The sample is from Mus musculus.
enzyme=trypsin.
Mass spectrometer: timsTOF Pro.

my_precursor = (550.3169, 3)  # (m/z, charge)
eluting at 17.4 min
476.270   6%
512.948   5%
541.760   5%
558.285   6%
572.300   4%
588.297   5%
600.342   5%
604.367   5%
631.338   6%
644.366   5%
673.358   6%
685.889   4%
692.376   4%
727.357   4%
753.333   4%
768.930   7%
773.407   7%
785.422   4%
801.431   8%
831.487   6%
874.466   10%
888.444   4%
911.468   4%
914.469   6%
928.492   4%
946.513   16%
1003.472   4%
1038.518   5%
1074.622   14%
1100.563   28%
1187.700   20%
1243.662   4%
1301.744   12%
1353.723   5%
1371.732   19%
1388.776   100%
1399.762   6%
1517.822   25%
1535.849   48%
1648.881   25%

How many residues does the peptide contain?
Peptide length = 14 residues.

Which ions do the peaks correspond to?
y4 at 476.27, y5 at 604.37, y7 at 831.49, y8 at 946.51, y9 at 1074.62, y10 at 1187.70, y11 at 1301.74, y12 at 1388.78, y13 at 1535.85, y8-H2O at 928.49, y12-H2O^2 at 685.89, y13-H2O at 1517.82, b5-NH3 at 558.29, b8-H2O at 914.47, b12-H2O at 1371.73

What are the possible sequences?
LFSNLKDNLKDTLK
Probability correct: 99%